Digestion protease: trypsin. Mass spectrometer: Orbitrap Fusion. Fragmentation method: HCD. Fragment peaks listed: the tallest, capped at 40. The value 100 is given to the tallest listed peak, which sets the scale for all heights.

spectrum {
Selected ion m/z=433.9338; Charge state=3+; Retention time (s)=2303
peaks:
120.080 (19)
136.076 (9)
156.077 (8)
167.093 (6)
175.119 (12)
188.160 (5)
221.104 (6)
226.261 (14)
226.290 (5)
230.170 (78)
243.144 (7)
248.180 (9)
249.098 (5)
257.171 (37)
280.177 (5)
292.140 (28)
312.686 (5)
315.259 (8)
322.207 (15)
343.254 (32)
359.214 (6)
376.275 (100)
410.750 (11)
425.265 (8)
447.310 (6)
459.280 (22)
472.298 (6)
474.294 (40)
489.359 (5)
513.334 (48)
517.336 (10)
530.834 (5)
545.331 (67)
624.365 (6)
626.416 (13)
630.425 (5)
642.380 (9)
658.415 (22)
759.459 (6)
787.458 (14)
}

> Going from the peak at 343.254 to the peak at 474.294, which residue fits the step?
The step is 131.040; methionine (M) has residue mass 131.040 and matches it.

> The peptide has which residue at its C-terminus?
It is lysine (K).

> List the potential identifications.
{"(+229.16)-LMALEHK(+229.16)": "99%"}

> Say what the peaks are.
230.170: cleaved tag, 257.171: y2^2, 312.686: y3-H2O^2, 315.259: a1, 343.254: b1, 376.275: y1, 474.294: b2, 513.334: y2, 517.336: a3, 545.331: b3, 624.365: y3-H2O, 642.380: y3, 658.415: b4, 759.459: a5, 787.458: b5

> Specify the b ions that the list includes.
b1, b2, b3, b4 and b5.